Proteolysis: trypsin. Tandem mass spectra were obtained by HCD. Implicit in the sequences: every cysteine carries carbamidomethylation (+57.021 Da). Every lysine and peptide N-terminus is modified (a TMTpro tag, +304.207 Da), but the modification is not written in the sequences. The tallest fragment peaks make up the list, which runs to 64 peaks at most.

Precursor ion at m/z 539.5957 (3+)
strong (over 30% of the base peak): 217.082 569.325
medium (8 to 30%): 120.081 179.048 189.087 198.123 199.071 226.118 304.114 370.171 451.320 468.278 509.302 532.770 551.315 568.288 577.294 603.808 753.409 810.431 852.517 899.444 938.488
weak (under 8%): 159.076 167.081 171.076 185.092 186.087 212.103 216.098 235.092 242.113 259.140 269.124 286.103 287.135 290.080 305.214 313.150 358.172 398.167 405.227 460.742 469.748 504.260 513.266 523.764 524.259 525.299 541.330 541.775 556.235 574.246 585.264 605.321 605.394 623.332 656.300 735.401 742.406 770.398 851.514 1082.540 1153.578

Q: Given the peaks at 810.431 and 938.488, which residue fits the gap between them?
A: The two peaks differ by 128.057; this matches glutamine (Q), residue mass 128.059.

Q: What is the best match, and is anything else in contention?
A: YTPSGQSGAAASES
Confidence in the match: very strong, 99%
Not ruled out: none found

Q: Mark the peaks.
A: 235.092 (y2), 468.278 (b1), 569.325 (b2), 753.409 (b4), 810.431 (b5), 938.488 (b6), 1082.540 (b8), 1153.578 (b9), 217.082 (y2-H2O), 304.114 (y3-H2O), 574.246 (y7-H2O), 551.315 (b2-H2O), 735.401 (b4-H2O), 541.330 (a2), 159.076 (int. AS), 167.081 (int. PS-H2O), 185.092 (int. PS), 186.087 (int. GQ), 216.098 (int. QS), 242.113 (int. PSG), 287.135 (int. SGAA), 370.171 (int. PSGQ), 305.214 (tag ion)

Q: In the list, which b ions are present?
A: b1, b2, b4, b5, b6, b8 and b9.

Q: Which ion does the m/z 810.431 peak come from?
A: At m/z 810.431: b5, corresponding to the first 5 residues (YTPSG), charge 1+.